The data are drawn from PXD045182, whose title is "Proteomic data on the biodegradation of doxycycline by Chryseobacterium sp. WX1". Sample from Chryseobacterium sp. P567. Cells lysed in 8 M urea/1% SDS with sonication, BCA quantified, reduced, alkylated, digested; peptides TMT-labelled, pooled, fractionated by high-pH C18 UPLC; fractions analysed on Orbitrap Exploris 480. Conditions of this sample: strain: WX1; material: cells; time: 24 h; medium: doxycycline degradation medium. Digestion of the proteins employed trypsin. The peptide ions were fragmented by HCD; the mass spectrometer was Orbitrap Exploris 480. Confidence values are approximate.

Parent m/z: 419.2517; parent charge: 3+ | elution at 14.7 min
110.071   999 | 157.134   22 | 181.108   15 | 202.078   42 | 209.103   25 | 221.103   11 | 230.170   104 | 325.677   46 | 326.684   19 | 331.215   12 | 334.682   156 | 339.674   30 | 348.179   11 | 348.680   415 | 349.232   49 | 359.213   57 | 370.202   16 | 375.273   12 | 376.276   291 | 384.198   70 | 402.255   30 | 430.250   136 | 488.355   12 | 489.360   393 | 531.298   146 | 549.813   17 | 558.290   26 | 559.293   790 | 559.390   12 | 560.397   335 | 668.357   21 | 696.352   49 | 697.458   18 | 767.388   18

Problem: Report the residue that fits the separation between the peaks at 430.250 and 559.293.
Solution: The step is 129.043; glutamate (E) has residue mass 129.043 and matches it.

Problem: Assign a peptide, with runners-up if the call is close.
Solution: (tmt)-EAEHALK(tmt)
Probability correct: 0.99
Could also be: none

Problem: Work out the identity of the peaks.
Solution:
110.071	imm H
559.293	b3
348.680	b4++
489.360	y2
560.397	y3
376.276	y1
531.298	a3
430.250	b2
230.170	tag ion
384.198	b5++
359.213	b1
696.352	b4
349.232	y4++
402.255	a2
339.674	b4-H2O++
209.103	internal HA
668.357	a4
767.388	b5
697.458	y4
181.108	internal HA-CO
331.215	a1

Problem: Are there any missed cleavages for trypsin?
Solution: It has none.

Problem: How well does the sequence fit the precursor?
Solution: The deviation from the calculated m/z of 419.2519 is -0.4 ppm.

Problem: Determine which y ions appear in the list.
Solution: y1, y2, y3 and y4.

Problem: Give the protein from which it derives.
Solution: Tetratricopeptide repeat protein (EU348_20595, A0A411DST0, Chryseobacterium indologenes), residues 233 to 239; the same sequence is also encoded elsewhere (other genes: 1).